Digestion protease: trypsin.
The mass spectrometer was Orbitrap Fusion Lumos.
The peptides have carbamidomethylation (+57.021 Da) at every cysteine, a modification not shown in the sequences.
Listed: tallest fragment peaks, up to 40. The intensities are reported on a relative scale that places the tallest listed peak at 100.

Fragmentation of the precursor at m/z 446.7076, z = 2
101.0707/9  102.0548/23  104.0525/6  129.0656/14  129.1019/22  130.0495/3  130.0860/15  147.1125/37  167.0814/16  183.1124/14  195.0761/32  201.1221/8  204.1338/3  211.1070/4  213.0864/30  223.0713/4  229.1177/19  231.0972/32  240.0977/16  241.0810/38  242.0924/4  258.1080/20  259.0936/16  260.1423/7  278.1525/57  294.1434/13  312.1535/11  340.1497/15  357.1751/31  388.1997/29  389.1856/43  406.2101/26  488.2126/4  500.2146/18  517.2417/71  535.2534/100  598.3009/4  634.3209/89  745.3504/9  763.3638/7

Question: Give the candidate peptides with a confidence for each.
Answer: EEVEQMK, probability 99%

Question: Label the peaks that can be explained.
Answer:
535.2534 y4
634.3209 y5
517.2417 y4-H2O
278.1525 y2
389.1856 y3-NH3
241.0810 b2-H2O
147.1125 y1
231.0972 a2
357.1751 internal-VEQ
388.1997 y3-H2O
406.2101 y3
102.0548 a1
129.1019 y1-H2O
258.1080 internal-EQ
229.1177 internal-EV
240.0977 internal-EQ-H2O
259.0936 b2
130.0860 y1-NH3
340.1497 b3-H2O
745.3504 y6-H2O
101.0707 Q immonium
201.1221 internal-EV-CO
763.3638 y6
260.1423 y2-H2O
104.0525 M immonium
488.2126 internal-VEQM
211.1070 internal-EV-H2O

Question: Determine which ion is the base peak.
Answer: m/z 535.2534 is labelled y4, which refers to the last 4 residues (EQMK), charge 1+.

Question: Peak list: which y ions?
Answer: y1, y2, y3, y4, y5 and y6.

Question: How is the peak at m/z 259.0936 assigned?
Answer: The ion b2 accounts for m/z 259.0936: the first 2 residues (EE), charge 1+.